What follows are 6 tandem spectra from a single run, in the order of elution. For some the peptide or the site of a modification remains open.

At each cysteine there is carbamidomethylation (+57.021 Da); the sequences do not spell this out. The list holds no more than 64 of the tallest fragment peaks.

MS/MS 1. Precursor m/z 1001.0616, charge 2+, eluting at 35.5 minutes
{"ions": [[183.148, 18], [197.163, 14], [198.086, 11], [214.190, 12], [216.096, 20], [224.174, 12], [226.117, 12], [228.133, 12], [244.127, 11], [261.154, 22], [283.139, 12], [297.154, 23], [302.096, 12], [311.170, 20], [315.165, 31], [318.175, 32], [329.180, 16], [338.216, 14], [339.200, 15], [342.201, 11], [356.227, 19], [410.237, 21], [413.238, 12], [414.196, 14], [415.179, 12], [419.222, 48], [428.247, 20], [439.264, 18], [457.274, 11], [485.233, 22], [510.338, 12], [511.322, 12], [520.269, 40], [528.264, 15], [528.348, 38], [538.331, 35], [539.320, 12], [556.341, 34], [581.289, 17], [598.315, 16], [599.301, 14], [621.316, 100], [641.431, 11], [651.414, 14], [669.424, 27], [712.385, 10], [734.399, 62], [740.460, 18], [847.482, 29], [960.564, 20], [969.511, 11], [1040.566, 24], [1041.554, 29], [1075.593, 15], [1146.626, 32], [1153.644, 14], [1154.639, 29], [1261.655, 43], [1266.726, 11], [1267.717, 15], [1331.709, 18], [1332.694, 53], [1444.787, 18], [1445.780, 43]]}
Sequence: KLNTVIAN(+0.98)ADIIITTTGNK - confident
Annotation:
| m/z | ion |
|---|---|
| 198.09 | int. NT-18 |
| 214.19 | a2 |
| 216.10 | int. NT |
| 224.17 | b2-18 |
| 228.13 | int. LN |
| 244.13 | y2-17 |
| 261.15 | y2 |
| 297.15 | int. NTV-18 |
| 302.10 | int. N(+0.98)AD |
| 311.17 | int. LNT-18 |
| 315.17 | int. NTV |
| 318.18 | y3 |
| 329.18 | int. LNT |
| 338.22 | b3-18 |
| 339.20 | b3-17 |
| 342.20 | int. DII |
| 356.23 | b3 |
| 413.24 | int. ADII |
| 415.18 | int. N(+0.98)ADI |
| 419.22 | y4 |
| 428.25 | int. LNTV |
| 439.26 | b4-18 |
| 457.27 | b4 |
| 520.27 | y5 |
| 528.35 | a5 |
| 538.33 | b5-18 |
| 539.32 | b5-17 |
| 556.34 | b5 |
| 621.32 | y6 |
| 641.43 | a6 |
| 651.41 | b6-18 |
| 669.42 | b6 |
| 734.40 | y7 |
| 740.46 | b7 |
| 847.48 | y8 |
| 960.56 | y9 |
| 1041.55 | b10 |
| 1075.59 | y10 |
| 1146.63 | y11 |
| 1154.64 | b11 |
| 1261.66 | y12 |
| 1267.72 | b12 |
| 1332.69 | y13 |
| 1445.78 | y14 |

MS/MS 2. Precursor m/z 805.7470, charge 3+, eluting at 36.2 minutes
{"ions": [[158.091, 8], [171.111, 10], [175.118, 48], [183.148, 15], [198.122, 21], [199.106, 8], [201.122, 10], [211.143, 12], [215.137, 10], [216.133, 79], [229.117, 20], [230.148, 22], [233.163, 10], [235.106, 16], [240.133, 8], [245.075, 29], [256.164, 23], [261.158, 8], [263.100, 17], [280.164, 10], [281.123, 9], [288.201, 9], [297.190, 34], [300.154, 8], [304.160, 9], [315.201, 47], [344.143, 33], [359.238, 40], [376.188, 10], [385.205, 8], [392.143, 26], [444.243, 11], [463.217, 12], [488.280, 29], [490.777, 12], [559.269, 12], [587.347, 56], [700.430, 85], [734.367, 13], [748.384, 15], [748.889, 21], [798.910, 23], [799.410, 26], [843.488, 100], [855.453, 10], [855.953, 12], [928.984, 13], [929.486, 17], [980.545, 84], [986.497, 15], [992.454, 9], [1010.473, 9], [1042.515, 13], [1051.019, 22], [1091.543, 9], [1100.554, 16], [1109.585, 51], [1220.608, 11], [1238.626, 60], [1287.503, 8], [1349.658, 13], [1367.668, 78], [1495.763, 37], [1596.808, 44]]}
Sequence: SKVEDFLTKEEEHE(+14.02)IVEAIR - fairly confident
Annotation:
| m/z | ion |
|---|---|
| 158.09 | y1-17 |
| 175.12 | y1 |
| 198.12 | b2-18 |
| 199.11 | b2-17 |
| 201.12 | int. VE-28 |
| 215.14 | int. LT |
| 216.13 | b2 |
| 229.12 | int. VE |
| 230.15 | int. TK |
| 233.16 | int. FL-28 |
| 235.11 | int. DF-28 |
| 245.08 | int. ED |
| 261.16 | int. FL |
| 263.10 | int. DF |
| 281.12 | int. HE(+14.02) |
| 288.20 | y2 |
| 297.19 | b3-18 |
| 300.15 | int. VEA |
| 315.20 | b3 |
| 344.14 | int. VED |
| 359.24 | y3 |
| 392.14 | int. EDF |
| 444.24 | b4 |
| 488.28 | y4 |
| 490.78 | y8(2+) |
| 559.27 | b5 |
| 587.35 | y5 |
| 700.43 | y6 |
| 748.38 | y12(2+) |
| 748.89 | y12(2+) 13C |
| 798.91 | y13(2+) |
| 799.41 | y13(2+) 13C |
| 843.49 | y7 |
| 855.45 | y14(2+) |
| 855.95 | y14(2+) 13C |
| 928.98 | y15(2+) |
| 929.49 | y15(2+) 13C |
| 980.55 | y8 |
| 986.50 | y16(2+) |
| 1042.52 | y17-17(2+) |
| 1051.02 | y17(2+) |
| 1091.54 | y18-18(2+) |
| 1100.55 | y18(2+) |
| 1109.59 | y9 |
| 1220.61 | y10-18 |
| 1238.63 | y10 |
| 1349.66 | y11-18 |
| 1367.67 | y11 |
| 1495.76 | y12 |
| 1596.81 | y13 |

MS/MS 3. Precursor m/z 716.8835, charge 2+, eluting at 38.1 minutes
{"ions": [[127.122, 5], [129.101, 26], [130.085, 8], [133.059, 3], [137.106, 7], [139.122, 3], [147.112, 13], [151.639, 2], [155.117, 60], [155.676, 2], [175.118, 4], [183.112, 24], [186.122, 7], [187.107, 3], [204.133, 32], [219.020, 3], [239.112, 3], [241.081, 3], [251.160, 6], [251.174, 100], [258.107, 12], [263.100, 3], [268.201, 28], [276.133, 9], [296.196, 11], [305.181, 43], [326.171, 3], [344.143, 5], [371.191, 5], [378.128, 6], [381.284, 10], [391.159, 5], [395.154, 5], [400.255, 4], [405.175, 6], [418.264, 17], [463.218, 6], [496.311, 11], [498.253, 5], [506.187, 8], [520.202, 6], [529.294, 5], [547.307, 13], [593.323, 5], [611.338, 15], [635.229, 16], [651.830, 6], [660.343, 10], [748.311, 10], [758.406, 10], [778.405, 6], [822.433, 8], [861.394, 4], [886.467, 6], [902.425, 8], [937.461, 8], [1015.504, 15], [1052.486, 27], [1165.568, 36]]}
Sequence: (+26.02)-IKIDDFQEITGK - fairly confident
Annotation:
| m/z | ion |
|---|---|
| 129.10 | y1-18 |
| 130.09 | y1-17 |
| 147.11 | y1 |
| 186.12 | y2-18 |
| 187.11 | y2-17 |
| 204.13 | y2 |
| 251.17 | b2-17 |
| 258.11 | int. QE |
| 263.10 | int. DF |
| 268.20 | b2 |
| 276.13 | int. FQ |
| 305.18 | y3 |
| 344.14 | int. IDD |
| 371.19 | b6-17(2+) |
| 378.13 | int. DDF |
| 381.28 | b3 |
| 391.16 | int. DFQ |
| 400.26 | y4-18 |
| 405.18 | int. FQE |
| 418.26 | y4 |
| 496.31 | b4 |
| 506.19 | int. DDFQ |
| 520.20 | int. DFQE |
| 529.29 | y5-18 |
| 547.31 | y5 |
| 593.32 | b5-18 |
| 611.34 | b5 |
| 758.41 | b6 |
| 822.43 | y7 |
| 886.47 | b7 |
| 937.46 | y8 |
| 1015.50 | b8 |
| 1052.49 | y9 |
| 1165.57 | y10 |

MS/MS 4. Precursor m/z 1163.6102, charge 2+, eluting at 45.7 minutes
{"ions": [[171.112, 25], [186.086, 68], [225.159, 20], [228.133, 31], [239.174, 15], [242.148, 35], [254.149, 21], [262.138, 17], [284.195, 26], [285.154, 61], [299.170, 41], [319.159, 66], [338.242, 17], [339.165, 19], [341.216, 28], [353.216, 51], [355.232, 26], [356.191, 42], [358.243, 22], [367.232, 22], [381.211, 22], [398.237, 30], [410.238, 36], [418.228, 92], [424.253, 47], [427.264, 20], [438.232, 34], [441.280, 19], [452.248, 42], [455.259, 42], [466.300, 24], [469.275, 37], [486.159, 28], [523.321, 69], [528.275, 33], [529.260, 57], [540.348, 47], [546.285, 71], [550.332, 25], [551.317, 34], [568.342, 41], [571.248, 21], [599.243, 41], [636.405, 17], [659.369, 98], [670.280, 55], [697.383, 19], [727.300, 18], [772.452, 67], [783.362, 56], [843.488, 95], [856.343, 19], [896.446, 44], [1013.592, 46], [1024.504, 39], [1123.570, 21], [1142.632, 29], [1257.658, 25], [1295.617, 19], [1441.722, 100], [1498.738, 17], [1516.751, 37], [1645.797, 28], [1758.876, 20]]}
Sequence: LGIGQVIEGW(+15.99)DEGIALLQVGDK - leaning
Annotation:
| m/z | ion |
|---|---|
| 171.11 | b2 |
| 186.09 | int. GQ |
| 228.13 | int. QV |
| 242.15 | int. LQ |
| 262.14 | y2 |
| 284.20 | b3 |
| 285.15 | int. GQV |
| 299.17 | int. IGQ |
| 319.16 | y3 |
| 341.22 | b4 |
| 355.23 | int. LLQ |
| 356.19 | int. GIGQ |
| 398.24 | int. IGQV |
| 418.23 | y4 |
| 441.28 | a5 |
| 452.25 | b5-17 |
| 469.28 | b5 |
| 528.28 | y5-18 |
| 529.26 | y5-17 |
| 540.35 | a6 |
| 546.29 | y5 |
| 550.33 | b6-18 |
| 551.32 | b6-17 |
| 568.34 | b6 |
| 659.37 | y6 |
| 772.45 | y7 |
| 843.49 | y8 |
| 1013.59 | y10 |
| 1142.63 | y11 |
| 1257.66 | y12 |
| 1295.62 | b12-18 |
| 1441.72 | y13-18 |
| 1498.74 | y14-18 |
| 1516.75 | y14 |
| 1645.80 | y15 |
| 1758.88 | y16 |

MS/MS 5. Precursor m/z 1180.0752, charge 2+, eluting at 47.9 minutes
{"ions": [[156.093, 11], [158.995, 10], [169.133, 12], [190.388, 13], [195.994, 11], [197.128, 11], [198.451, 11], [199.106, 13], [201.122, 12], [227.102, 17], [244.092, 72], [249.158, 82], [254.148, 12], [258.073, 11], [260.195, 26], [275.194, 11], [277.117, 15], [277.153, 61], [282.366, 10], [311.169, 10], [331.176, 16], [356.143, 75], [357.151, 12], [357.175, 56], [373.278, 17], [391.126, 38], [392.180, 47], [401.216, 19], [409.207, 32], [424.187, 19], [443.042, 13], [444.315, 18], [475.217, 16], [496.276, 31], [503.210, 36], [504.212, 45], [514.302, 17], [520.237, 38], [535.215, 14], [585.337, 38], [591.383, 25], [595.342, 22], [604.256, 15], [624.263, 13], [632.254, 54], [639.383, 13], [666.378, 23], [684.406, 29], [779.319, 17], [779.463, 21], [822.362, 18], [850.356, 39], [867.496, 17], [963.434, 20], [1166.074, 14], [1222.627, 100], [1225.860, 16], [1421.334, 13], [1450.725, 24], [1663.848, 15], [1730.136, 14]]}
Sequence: YIDQIM(+15.99)QDLPEEFEFAILK at M+1 - confident
Annotation:
| m/z | ion |
|---|---|
| 249.16 | a2 |
| 260.20 | y2 |
| 277.15 | b2 |
| 356.14 | int. PEE |
| 357.18 | int. IDQ |
| 373.28 | y3 |
| 391.13 | int. M(+15.99)QD |
| 392.18 | b3 |
| 424.19 | int. FEF |
| 444.32 | y4 |
| 503.21 | b4-17 |
| 504.21 | int. DQIM(+15.99) |
| 520.24 | b4 |
| 591.38 | y5 |
| 632.25 | int. PEEFE |
| 779.32 | int. PEEFEF |
| 867.50 | y7 |
| 1222.63 | y10 |
| 1450.73 | y12 |

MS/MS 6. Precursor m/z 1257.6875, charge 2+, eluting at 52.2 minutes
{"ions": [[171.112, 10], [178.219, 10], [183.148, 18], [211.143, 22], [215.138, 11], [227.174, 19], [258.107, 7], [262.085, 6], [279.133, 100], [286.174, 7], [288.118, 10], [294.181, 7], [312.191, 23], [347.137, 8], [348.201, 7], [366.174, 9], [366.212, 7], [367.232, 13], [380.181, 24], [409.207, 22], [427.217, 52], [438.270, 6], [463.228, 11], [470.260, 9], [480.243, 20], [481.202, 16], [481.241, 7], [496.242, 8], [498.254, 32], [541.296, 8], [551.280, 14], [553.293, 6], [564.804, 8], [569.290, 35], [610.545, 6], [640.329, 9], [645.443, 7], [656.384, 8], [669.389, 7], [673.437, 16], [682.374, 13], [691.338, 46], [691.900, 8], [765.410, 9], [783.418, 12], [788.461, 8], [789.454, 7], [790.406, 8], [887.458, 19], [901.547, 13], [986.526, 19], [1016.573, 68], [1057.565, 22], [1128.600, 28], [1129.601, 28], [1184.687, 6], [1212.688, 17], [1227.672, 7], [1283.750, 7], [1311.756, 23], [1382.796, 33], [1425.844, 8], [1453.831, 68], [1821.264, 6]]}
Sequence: LLVPIHDLDPVVAAPLTDAALTPY - fairly confident
Annotation:
| m/z | ion |
|---|---|
| 227.17 | b2 |
| 258.11 | int. DAA |
| 279.13 | y2 |
| 286.17 | int. ALT |
| 288.12 | int. TDA |
| 294.18 | int. PLT-18 |
| 312.19 | int. PLT |
| 348.20 | int. PIH |
| 366.17 | int. IHD |
| 367.23 | int. PVVA |
| 380.18 | y3 |
| 427.22 | int. PLTD |
| 438.27 | int. PVVAA |
| 463.23 | int. PIHD |
| 481.20 | int. HDLD |
| 498.25 | int. PLTDA |
| 569.29 | int. PLTDAA |
| 645.44 | a6 |
| 656.38 | b12(2+) |
| 673.44 | b6 |
| 691.34 | int. PIHDLD |
| 691.90 | b13(2+) |
| 788.46 | b7 |
| 901.55 | b8 |
| 1016.57 | b9 |
| 1212.69 | b11 |
| 1311.76 | b12 |
| 1382.80 | b13 |
| 1425.84 | a14 |
| 1453.83 | b14 |

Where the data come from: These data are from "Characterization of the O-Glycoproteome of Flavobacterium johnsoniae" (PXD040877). The sample was taken from Flavobacterium johnsoniae UW101. Conditions of this sample: strain: UW101; material: soluble fraction; extract: SDS-PAGE gel bands, trypsin digest. The digest was prepared with trypsin. Spectra were acquired on Orbitrap Fusion Lumos.